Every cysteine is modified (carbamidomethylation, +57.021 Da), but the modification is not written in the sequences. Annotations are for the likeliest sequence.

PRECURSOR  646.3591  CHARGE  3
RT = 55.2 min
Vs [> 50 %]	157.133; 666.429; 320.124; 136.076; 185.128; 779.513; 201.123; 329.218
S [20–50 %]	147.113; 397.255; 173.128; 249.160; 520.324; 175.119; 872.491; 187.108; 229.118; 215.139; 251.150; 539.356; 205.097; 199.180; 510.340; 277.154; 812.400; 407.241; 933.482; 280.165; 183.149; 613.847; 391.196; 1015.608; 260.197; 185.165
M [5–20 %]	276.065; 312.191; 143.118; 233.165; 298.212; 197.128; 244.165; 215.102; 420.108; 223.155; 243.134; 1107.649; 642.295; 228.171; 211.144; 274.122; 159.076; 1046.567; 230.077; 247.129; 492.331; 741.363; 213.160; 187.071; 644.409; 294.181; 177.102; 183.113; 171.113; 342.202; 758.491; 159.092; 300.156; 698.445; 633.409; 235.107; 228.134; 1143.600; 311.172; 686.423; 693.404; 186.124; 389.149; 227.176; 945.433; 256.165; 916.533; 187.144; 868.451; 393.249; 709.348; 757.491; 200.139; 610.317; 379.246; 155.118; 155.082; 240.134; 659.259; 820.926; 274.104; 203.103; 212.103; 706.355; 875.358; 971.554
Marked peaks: y1 (147.11), a2 (157.13), b2 (185.13), y2 (260.20), b3 (298.21), y3-H2O (379.25), LCD internal (389.15), y3 (397.26), GVIH internal (407.24), y4-H2O (492.33), y4 (510.34), y6 (666.43), y7 (779.51), b8-H2O (812.40), y16-NH3++ (868.45), b9 (945.43), y10 (1107.65)
Call: ALLCDGSLDNVLGVIHIK
Confidence in the match: secure, 99%
Theoretical neutral mass: 1936.0452 Da | Intensity explained: 27% | Bonds covered: 10 of 17 | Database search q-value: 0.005 | From protein: CBS domain protein (COPRO5265_1266, B5Y9X2) | Species: Coprothermobacter proteolyticus

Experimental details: The sample: organism: SEM1b microbial consortium (Ruminiclostridium thermocellum, Coprothermobacter proteolyticus, Methanothermobacter thermautotrophicus and others); material: cells from culture; medium: spruce cellulose medium; time: 23 h. Digestion protease: trypsin. Which instrument and fragmentation? Q Exactive and HCD.